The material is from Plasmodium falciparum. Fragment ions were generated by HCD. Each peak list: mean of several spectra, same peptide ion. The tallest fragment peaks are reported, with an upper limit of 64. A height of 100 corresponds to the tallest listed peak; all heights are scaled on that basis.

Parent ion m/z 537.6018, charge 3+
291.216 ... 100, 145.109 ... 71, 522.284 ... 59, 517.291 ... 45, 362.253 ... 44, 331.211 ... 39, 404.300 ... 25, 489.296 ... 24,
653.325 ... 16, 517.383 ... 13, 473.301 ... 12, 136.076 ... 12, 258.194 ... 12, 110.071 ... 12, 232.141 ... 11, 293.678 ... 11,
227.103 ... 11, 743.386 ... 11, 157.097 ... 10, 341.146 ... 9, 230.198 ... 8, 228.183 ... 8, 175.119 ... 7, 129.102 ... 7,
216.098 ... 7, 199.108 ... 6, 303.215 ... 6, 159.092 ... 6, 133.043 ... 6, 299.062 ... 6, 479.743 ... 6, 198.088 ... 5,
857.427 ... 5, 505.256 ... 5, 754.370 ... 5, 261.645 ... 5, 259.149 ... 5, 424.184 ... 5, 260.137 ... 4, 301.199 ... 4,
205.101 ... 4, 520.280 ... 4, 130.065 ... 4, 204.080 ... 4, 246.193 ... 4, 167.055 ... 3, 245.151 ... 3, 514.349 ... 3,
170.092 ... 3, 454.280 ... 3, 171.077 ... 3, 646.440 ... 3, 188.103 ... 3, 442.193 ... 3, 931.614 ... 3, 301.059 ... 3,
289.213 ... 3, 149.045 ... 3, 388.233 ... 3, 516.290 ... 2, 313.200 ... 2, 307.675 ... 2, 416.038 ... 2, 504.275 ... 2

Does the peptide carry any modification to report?
Yes. Present: an iTRAQ 4-plex tag on the N-terminus, carbamidomethylation on C9 and an iTRAQ 4-plex tag on K11.

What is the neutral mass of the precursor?
1609.784 Da, calculated as (m/z − 1.00728) × 3.

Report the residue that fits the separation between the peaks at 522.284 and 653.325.
The distance between the peaks is 131.041, which fits the residue mass of methionine (M), 131.040.

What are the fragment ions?
y1 = 291.22, y2 = 362.25, y3 = 522.28, y3(2+) = 261.65, y4 = 653.33, y5 = 754.37, b1 = 232.14, b2 = 331.21, b3 = 517.29, b5 = 743.39, b6 = 857.43, y3-18 = 504.28, y3-17 = 505.26, b2-18 = 313.20, a2 = 303.22, a3 = 489.30, internal-NT-28 = 188.10, internal-NT-18 = 198.09, internal-PE-28 = 199.11, internal-NT = 216.10, internal-PE = 227.10, internal-PEN = 341.15, internal-PENT = 442.19, imm(C(cam)) = 133.04, imm(W) = 159.09, tag ion = 145.11

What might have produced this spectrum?
[+144.1021]-SVWPENTMC[+57.0215]AK[+144.1021] (confidence 0.99)

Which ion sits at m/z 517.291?
m/z 517.291, ion b3, the first 3 residues (SVW), charge 1+.